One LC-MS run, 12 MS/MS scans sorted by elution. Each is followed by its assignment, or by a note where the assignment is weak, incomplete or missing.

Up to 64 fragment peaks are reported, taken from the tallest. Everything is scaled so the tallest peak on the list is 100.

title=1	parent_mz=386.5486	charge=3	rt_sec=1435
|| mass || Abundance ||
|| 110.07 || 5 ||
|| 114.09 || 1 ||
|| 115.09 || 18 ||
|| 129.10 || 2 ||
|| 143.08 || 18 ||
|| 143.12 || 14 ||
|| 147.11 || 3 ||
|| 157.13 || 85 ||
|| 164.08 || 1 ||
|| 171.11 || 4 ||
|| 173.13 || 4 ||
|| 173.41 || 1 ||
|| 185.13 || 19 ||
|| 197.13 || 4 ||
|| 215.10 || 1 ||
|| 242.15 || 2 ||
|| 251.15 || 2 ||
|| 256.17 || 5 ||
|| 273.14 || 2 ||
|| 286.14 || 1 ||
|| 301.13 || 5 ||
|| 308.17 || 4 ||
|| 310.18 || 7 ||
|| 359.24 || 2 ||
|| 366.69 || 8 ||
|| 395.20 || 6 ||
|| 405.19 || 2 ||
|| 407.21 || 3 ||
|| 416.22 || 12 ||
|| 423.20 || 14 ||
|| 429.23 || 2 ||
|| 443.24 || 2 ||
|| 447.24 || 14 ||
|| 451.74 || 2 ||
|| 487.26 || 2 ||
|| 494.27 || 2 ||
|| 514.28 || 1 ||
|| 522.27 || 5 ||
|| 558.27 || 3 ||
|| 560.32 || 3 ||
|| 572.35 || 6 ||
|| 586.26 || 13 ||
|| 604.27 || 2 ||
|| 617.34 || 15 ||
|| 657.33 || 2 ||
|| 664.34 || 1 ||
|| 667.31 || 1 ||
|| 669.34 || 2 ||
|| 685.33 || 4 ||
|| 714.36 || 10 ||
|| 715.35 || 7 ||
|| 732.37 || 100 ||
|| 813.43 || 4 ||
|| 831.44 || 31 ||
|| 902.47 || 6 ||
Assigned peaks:
- y(1) +K, 147.11
- y(2) +Y, 310.18
- y(3) +H, 447.24
- y(4) +L, 560.32
- y(5) +G, 617.34
- y(6) +N(deam), 732.37
- y(6)²⁺, 366.69
- y(7) +V, 831.44
- y(7)²⁺, 416.22
- y(8) +A, 902.47
- y(8)²⁺, 451.74
- y(9)²⁺ +A, 487.26
- b(2) +AI, 185.13
- b(3) +A, 256.17
- y(1)-H2O, 129.10
- y(3)-H2O, 429.23
- y(6)-NH3, 715.35
- a(2), 157.13
- int(AA-CO), 115.09
- int(AA), 143.08
- int(AV-CO), 143.12
- int(AV), 171.11
- int(VN(deam)), 215.10
- int(AAV), 242.15
- int(LH), 251.15
- int(HY-CO), 273.14
- int(AVN(deam)), 286.14
- int(HY), 301.13
- int(GLH), 308.17
- int(N(deam)GLH), 423.20
- immonium H, 110.07
Interpretation: AIAAVN(deam)GLHYK
Confidence: confident
Close rivals: none found
Monoisotopic mass: 1156.6241 Da; Matched intensity: 83%

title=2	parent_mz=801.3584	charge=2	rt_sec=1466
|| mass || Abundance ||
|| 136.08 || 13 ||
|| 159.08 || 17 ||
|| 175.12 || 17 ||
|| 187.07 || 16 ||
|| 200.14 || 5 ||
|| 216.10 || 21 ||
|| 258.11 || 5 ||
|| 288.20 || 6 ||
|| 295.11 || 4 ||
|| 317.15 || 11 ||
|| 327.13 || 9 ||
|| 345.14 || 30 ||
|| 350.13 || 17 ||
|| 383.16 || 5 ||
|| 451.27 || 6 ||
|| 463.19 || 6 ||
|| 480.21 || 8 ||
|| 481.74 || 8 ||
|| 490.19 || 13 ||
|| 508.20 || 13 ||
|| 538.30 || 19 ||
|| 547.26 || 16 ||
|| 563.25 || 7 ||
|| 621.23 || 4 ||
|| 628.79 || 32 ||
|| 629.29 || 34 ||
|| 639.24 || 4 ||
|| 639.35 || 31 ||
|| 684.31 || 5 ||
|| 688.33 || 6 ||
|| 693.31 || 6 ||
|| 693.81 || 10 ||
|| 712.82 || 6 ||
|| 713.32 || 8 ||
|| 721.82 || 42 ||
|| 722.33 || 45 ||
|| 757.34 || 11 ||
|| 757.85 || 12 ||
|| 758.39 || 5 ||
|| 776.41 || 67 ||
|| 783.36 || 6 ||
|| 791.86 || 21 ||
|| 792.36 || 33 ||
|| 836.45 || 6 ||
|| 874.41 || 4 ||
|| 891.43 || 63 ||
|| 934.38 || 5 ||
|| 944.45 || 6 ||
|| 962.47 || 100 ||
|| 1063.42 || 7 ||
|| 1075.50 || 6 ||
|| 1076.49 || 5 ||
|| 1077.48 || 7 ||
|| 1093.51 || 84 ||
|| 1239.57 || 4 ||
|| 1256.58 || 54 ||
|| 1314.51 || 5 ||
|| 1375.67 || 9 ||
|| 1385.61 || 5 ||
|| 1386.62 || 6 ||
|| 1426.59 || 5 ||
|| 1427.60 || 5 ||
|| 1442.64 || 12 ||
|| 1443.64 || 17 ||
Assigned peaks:
- y(1) +R, 175.12
- y(2) +I, 288.20
- y(3) +Y, 451.27
- y(4) +S, 538.30
- y(5) +T, 639.35
- y(6) +H, 776.41
- y(7) +D, 891.43
- y(8) +A, 962.47
- y(8)²⁺, 481.74
- y(9) +M, 1093.51
- y(9)²⁺, 547.26
- y(10) +Y, 1256.58
- y(10)²⁺, 628.79
- y(11) +E, 1385.61
- y(11)²⁺, 693.31
- y(12) +G, 1442.64
- y(12)²⁺, 721.82
- y(13)²⁺ +A, 757.34
- b(2) +SA, 159.08
- b(3) +G, 216.10
- b(4) +E, 345.14
- b(5) +Y, 508.20
- b(6) +M, 639.24
- b(10), 1063.42
- b(13) +SYI, 1426.59
- y(7)-NH3, 874.41
- y(8)-H2O, 944.45
- y(9)-H2O, 1075.50
- y(9)-NH3, 1076.49
- y(11)-H2O²⁺, 684.31
- y(12)-H2O²⁺, 712.82
- b(4)-H2O, 327.13
- b(5)-H2O, 490.19
- b(6)-H2O, 621.23
- a(4), 317.15
- a(5), 480.21
- precursor-H2O²⁺, 791.86
- int(GE), 187.07
- int(AGE), 258.11
- int(YM), 295.11
- int(GEY), 350.13
- immonium Y, 136.08
- y(10)²⁺ isotope, 629.29
- y(11)²⁺ isotope, 693.81
- y(12)-H2O²⁺ isotope, 713.32
- y(12)²⁺ isotope, 722.33
- y(13)²⁺ isotope, 757.85
- precursor-H2O²⁺ isotope, 792.36
- y(9)-NH3 isotope, 1077.48
- y(11) isotope, 1386.62
- b(13) isotope, 1427.60
- y(12) isotope, 1443.64
Interpretation: SAGEYMADHTSYIR via the M+1 peak
Confidence: confident
Close rivals: none found
Monoisotopic mass: 1599.6988 Da; Matched intensity: 93%

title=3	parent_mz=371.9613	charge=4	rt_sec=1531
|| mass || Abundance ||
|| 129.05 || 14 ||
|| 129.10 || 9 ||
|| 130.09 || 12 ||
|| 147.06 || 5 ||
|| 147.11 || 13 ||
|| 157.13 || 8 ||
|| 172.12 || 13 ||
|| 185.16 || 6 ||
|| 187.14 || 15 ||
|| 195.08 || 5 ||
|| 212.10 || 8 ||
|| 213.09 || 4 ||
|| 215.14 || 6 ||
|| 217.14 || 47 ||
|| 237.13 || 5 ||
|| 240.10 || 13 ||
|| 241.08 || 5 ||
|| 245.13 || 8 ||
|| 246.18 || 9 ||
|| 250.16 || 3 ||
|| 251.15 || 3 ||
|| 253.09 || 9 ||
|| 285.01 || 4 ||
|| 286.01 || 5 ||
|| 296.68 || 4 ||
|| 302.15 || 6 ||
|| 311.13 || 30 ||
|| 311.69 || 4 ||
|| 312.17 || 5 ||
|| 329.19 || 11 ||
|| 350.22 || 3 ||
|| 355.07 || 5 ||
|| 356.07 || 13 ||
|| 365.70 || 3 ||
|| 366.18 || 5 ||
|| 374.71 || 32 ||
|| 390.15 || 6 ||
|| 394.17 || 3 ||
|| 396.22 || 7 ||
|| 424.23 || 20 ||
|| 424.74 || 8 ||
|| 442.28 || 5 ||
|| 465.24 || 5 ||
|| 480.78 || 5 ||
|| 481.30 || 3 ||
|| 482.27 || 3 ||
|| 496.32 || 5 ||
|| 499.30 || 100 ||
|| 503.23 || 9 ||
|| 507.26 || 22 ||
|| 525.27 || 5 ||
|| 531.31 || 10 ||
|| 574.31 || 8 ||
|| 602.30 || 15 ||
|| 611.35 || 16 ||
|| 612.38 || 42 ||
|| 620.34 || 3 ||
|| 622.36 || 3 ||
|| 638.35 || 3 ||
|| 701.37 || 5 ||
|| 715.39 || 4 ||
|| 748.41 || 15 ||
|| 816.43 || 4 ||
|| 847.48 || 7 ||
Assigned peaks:
- y(1) +K, 147.11
- y(2) +V, 246.18
- y(4) +HL, 496.32
- y(5) +D, 611.35
- y(6) +H, 748.41
- y(6)²⁺, 374.71
- y(7) +V, 847.48
- y(8)²⁺ +L, 480.78
- y(9)²⁺ +T, 531.31
- b(2) +QE(-h2o), 240.10
- b(3) +A, 311.13
- b(5) +LT, 525.27
- b(6) +L, 638.35
- y(1)-H2O, 129.10
- y(1)-NH3, 130.09
- y(6)-H2O²⁺, 365.70
- b(5)-H2O, 507.26
- b(6)-H2O, 620.34
- a(2), 212.10
- int(LVH), 350.22
- int(DHL), 366.18
- int(HDH), 390.15
- int(LVHD), 465.24
- int(HDHL), 503.23
Interpretation: QE(-h2o)ALTLVHDHLVK
Confidence: possible
Close rivals: QEALT(-h2o)LVHDHLVK, unlikely

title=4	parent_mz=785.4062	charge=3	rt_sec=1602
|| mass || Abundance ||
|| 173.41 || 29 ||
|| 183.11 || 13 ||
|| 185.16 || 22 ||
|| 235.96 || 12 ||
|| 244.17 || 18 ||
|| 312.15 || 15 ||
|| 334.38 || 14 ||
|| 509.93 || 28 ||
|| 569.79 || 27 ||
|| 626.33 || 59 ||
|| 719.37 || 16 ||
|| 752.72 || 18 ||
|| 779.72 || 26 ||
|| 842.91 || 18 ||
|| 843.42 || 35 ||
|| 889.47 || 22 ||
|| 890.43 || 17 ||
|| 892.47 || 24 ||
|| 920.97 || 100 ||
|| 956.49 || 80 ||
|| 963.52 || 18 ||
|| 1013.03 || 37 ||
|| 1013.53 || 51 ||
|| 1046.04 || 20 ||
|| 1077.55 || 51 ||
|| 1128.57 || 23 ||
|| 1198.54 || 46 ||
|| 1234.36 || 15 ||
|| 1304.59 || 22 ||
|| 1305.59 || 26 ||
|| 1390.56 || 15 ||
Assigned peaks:
- y(14)²⁺, 842.91
- y(16)²⁺ +GV, 920.97
- y(17)²⁺ +A, 956.49
- y(18)²⁺ +L, 1013.03
- y(19)²⁺ +E, 1077.55
- b(2)-H2O, 183.11
- b(3)-H2O, 312.15
- precursor-NH3³⁺, 779.72
- y(14)²⁺ isotope, 843.42
- y(18)²⁺ isotope, 1013.53
Interpretation: VTELAGVTIDRHQ(deam)VNM(ox)SEPIK
Confidence: possible
Close rivals: VTELAGVTIDRHQVN(deam)M(ox)SEPIK, unlikely; VTELAGVTIDRH(ox)Q(deam)VNMSEPIK, unlikely

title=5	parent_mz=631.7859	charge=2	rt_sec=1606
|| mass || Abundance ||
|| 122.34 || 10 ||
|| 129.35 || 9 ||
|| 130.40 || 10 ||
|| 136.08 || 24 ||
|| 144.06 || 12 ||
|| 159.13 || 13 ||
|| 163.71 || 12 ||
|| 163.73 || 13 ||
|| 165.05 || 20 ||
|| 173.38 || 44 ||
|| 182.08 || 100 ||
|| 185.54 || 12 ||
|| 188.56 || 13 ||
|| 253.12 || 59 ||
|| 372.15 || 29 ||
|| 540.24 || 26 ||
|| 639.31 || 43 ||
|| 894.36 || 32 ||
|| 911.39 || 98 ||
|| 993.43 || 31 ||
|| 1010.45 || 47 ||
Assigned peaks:
- y(1) +Y, 182.08
- y(2) +A, 253.12
- b(4), 372.15
- b(9), 911.39
- b(10) +V, 1010.45
- b(9)-NH3, 894.36
- b(10)-NH3, 993.43
- int(PDVNN), 540.24
- int(PDVNNV), 639.31
- immonium Y, 136.08
Interpretation: ADANPDVNNVAY
Confidence: probable
Close rivals: none found
Monoisotopic mass: 1261.5575 Da; Matched intensity: 74%

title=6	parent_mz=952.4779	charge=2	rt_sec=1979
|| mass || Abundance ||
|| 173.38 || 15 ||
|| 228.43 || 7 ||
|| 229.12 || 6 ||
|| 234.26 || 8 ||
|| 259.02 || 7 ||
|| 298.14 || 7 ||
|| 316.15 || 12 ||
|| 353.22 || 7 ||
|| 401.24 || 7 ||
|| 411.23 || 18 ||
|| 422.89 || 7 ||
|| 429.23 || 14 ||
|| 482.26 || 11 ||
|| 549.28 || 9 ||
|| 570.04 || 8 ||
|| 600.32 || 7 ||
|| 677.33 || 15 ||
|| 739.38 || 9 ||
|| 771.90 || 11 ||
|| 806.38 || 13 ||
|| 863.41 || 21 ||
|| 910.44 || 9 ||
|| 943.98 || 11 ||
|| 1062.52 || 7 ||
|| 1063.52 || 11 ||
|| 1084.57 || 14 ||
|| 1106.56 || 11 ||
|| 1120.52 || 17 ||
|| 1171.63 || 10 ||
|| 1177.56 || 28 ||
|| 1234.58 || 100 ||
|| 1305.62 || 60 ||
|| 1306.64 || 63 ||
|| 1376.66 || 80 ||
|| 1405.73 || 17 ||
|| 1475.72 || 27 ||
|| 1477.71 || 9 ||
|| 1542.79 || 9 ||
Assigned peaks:
- y(4), 549.28
- y(6) +GA, 677.33
- y(7) +E, 806.38
- y(8) +G, 863.41
- y(10) +SL, 1063.52
- y(11) +G, 1120.52
- y(12) +G, 1177.56
- y(13) +G, 1234.58
- y(14) +A, 1305.62
- y(15) +A, 1376.66
- y(16) +V, 1475.72
- b(2) +VE, 229.12
- b(3) +S, 316.15
- b(4) +I, 429.23
- b(3)-H2O, 298.14
- b(4)-H2O, 411.23
- a(4), 401.24
- precursor-NH3²⁺, 943.98
Interpretation: VESIVAAGGGSLGEGAVW(diox)GR
Confidence: probable
Close rivals: none found
Monoisotopic mass: 1902.9436 Da; Matched intensity: 65%

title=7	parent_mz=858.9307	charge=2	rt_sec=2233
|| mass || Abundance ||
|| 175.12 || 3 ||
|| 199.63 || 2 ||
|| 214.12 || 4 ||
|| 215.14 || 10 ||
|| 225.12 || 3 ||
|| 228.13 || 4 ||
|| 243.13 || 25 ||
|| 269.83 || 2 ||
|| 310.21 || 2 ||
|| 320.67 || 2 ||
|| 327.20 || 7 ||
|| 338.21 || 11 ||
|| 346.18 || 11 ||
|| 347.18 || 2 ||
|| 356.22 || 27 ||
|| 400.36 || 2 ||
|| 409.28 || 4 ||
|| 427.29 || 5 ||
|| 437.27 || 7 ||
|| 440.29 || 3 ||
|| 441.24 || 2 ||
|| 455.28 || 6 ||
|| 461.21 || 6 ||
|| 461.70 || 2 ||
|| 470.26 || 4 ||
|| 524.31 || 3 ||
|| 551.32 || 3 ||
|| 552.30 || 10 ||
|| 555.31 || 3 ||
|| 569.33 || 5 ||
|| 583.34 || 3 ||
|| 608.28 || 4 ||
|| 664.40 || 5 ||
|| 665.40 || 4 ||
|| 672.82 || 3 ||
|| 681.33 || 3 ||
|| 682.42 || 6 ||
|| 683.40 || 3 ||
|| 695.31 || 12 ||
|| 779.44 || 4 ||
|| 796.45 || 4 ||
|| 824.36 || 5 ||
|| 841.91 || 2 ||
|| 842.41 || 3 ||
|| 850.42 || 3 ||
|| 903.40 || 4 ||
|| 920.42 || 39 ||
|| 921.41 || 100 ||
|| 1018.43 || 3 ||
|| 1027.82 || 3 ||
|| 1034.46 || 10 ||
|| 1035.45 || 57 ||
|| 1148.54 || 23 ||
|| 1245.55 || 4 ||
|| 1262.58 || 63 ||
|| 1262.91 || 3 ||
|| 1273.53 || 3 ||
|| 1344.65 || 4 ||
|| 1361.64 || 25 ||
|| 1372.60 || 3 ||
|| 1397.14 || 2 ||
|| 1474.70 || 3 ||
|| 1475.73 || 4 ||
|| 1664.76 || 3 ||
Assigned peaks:
- y(1) +R, 175.12
- y(3) +GN, 346.18
- y(4) +D, 461.21
- y(5) +F, 608.28
- y(6) +S, 695.31
- y(7) +Q(deam), 824.36
- y(8) +P, 921.41
- y(9) +N, 1035.45
- y(10) +L, 1148.54
- y(11) +N, 1262.58
- y(12) +V, 1361.64
- y(12)²⁺, 681.33
- b(2) +EL, 243.13
- b(3) +L, 356.22
- b(4) +V, 455.28
- b(5) +N, 569.33
- b(6) +L, 682.42
- b(7) +N, 796.45
- y(8)-H2O, 903.40
- y(9)-NH3, 1018.43
- y(11)-NH3, 1245.55
- y(12)-NH3²⁺, 672.82
- b(2)-H2O, 225.12
- b(3)-H2O, 338.21
- b(4)-H2O, 437.27
- b(5)-H2O, 551.32
- b(5)-NH3, 552.30
- b(6)-H2O, 664.40
- b(6)-NH3, 665.40
- b(7)-NH3, 779.44
- a(2), 215.14
- a(4), 427.29
- precursor-NH3²⁺, 850.42
- int(VN), 214.12
- int(NL), 228.13
- int(LVN), 327.20
- int(LLVN), 440.29
Interpretation: ELLVNLNPQ(deam)SFDGNR
Confidence: confident
Close rivals: none found
Monoisotopic mass: 1715.8479 Da; Matched intensity: 80%

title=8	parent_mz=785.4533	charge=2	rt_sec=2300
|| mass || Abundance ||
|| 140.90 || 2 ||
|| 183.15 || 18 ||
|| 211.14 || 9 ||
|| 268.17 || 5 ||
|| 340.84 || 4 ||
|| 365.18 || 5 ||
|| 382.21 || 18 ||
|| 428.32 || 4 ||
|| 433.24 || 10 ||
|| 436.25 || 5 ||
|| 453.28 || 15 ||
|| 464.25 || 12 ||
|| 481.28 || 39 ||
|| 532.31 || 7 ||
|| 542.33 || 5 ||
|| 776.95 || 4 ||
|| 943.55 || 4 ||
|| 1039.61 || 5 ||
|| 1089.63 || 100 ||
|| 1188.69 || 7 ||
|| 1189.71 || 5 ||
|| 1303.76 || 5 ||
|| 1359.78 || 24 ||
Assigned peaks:
- y(4), 433.24
- y(5) +V, 532.31
- y(10), 1089.63
- y(11) +V, 1188.69
- y(13) +GN, 1359.78
- b(2) +PI, 211.14
- b(3) +G, 268.17
- b(4) +N, 382.21
- b(5) +V, 481.28
- b(4)-NH3, 365.18
- b(5)-NH3, 464.25
- a(2), 183.15
- a(5), 453.28
- precursor-NH3²⁺, 776.95
Interpretation: PIGNVPTFLVVTQGK
Confidence: probable
Close rivals: none found
Monoisotopic mass: 1568.8926 Da; Matched intensity: 88%

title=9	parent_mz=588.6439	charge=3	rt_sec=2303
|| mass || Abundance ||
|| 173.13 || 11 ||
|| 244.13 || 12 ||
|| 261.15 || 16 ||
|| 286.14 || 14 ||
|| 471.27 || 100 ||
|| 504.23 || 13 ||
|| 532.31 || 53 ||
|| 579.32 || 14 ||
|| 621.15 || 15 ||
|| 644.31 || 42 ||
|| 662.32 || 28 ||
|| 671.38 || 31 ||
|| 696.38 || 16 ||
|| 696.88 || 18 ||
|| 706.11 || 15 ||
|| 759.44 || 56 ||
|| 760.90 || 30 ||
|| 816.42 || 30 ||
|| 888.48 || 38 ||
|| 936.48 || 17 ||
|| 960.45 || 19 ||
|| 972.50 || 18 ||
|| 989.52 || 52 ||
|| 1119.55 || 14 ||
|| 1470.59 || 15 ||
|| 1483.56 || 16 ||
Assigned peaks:
- y(2) +NK, 261.15
- y(5) +SAL, 532.31
- y(7) +NL, 759.44
- y(8) +E, 888.48
- y(9) +T, 989.52
- b(7), 662.32
- b(11), 1119.55
- y(2)-NH3, 244.13
- y(9)-NH3, 972.50
- b(7)-H2O, 644.31
Interpretation: PAATYASLTENLSALNK
Confidence: probable
Close rivals: none found
Monoisotopic mass: 1762.9101 Da; Matched intensity: 47%

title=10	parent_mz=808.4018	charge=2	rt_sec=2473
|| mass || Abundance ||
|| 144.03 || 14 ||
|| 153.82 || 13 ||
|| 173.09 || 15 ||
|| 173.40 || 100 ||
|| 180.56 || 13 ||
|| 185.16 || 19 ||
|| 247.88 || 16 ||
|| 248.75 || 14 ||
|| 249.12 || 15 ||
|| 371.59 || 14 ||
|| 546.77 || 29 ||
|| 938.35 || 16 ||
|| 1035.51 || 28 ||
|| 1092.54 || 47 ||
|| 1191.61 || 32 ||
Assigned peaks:
- b(10), 1035.51
- b(11) +G, 1092.54
- b(12) +V, 1191.61
- a(2), 185.16
Interpretation: VLGQSTTGYQGVFTAS
Confidence: possible
Close rivals: none found

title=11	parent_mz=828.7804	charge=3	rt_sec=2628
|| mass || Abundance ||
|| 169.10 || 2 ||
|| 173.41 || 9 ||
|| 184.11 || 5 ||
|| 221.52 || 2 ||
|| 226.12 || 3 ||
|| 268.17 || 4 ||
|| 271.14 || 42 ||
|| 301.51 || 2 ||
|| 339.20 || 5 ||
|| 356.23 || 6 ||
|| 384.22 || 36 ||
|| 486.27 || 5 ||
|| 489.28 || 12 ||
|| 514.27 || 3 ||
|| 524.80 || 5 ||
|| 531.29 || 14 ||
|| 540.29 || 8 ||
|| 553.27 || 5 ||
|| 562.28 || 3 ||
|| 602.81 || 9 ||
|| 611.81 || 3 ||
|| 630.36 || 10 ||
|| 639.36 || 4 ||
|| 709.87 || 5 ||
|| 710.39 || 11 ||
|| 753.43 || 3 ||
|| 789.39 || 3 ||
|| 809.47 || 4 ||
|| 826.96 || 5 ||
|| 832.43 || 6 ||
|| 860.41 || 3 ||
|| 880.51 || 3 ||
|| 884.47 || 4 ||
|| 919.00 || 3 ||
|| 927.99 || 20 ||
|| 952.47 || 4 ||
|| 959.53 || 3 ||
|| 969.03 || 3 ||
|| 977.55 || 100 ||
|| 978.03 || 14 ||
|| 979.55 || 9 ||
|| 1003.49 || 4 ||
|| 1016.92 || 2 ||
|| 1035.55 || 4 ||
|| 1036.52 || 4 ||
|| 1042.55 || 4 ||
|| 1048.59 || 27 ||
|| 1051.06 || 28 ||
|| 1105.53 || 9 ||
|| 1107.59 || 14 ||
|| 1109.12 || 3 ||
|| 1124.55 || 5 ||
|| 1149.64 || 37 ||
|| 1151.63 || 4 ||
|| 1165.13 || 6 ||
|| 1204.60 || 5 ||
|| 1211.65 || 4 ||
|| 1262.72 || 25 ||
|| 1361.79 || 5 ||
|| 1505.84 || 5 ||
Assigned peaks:
- y(5), 540.29
- y(6) +V, 639.36
- y(7) +A, 710.39
- y(8) +V, 809.47
- y(9) +A, 880.51
- y(10) +P, 977.55
- y(10)²⁺, 489.28
- y(11) +A, 1048.59
- y(11)²⁺, 524.80
- y(12) +T, 1149.64
- y(13) +L, 1262.72
- y(14) +V, 1361.79
- y(16) +GS, 1505.84
- y(16)²⁺, 753.43
- y(17)²⁺ +F, 826.96
- y(18)²⁺ +D, 884.47
- y(19)²⁺ +S, 927.99
- y(21)²⁺ +FV, 1051.06
- y(22)²⁺ +I, 1107.59
- b(2) +(cam)-VN, 271.14
- b(3) +I, 384.22
- b(4) +F, 531.29
- b(5) +V, 630.36
- b(7) +SD, 832.43
- b(9) +FG, 1036.52
- y(19)-H2O²⁺, 919.00
- y(21)-NH3²⁺, 1042.55
- b(4)-NH3, 514.27
- b(10)-H2O, 1105.53
- b(11)-H2O, 1204.60
- a(3), 356.23
- int(AP), 169.10
- int(PAV), 268.17
- int(APAV), 339.20
Interpretation: (cam)-VNIFVSDFGSVLTAPAVAVGQAHK
Confidence: likely
Close rivals: none found

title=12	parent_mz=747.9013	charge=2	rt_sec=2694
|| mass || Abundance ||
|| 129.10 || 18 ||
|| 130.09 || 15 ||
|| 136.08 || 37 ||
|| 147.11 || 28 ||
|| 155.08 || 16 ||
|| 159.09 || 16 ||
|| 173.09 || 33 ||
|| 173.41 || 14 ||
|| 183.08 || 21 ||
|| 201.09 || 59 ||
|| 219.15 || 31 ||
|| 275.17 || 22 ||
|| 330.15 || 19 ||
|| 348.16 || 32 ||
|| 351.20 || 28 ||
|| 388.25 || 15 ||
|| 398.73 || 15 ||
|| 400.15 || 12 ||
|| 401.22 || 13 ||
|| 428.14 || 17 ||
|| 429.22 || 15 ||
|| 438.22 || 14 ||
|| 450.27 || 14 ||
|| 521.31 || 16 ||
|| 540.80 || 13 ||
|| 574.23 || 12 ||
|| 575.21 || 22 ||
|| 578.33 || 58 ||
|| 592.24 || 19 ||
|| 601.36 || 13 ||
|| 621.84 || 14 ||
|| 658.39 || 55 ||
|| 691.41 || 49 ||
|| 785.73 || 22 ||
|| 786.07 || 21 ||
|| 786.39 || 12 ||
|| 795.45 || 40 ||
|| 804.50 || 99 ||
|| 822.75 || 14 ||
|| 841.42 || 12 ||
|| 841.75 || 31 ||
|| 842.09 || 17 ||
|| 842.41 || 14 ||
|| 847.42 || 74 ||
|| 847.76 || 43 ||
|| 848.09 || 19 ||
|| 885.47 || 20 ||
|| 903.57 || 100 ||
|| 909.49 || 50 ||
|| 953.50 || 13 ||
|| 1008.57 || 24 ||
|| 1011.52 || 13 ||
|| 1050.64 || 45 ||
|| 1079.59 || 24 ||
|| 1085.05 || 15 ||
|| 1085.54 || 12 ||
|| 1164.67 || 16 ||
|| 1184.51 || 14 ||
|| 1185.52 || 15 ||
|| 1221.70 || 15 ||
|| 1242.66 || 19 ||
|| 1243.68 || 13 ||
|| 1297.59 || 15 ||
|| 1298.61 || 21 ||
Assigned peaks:
- y(1) +K, 147.11
- y(3) +GF, 351.20
- y(4) +V, 450.27
- y(5) +A, 521.31
- y(6) +G, 578.33
- y(7) +L, 691.41
- y(8) +L, 804.50
- y(9) +V, 903.57
- y(10) +F, 1050.64
- y(11) +N, 1164.67
- y(12) +G, 1221.70
- b(6), 592.24
- y(1)-H2O, 129.10
- y(1)-NH3, 130.09
- b(5)-NH3, 428.14
- b(6)-H2O, 574.23
- b(6)-NH3, 575.21
Interpretation: N(deam)GTGNFVLLGAVGFK
Confidence: probable
Close rivals: none found
Monoisotopic mass: 1493.7878 Da; Matched intensity: 35%

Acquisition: Taxon: Ferrimicrobium acidiphilum DSM 19497. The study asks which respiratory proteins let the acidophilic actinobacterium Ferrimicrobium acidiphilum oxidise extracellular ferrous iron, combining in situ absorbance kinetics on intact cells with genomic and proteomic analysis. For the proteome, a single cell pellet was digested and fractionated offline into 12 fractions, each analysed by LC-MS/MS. Sample conditions: strain: DSM 19497; material: cells. Proteolysis: trypsin. The measurements used Orbitrap Fusion as the mass spectrometer and HCD for fragmentation.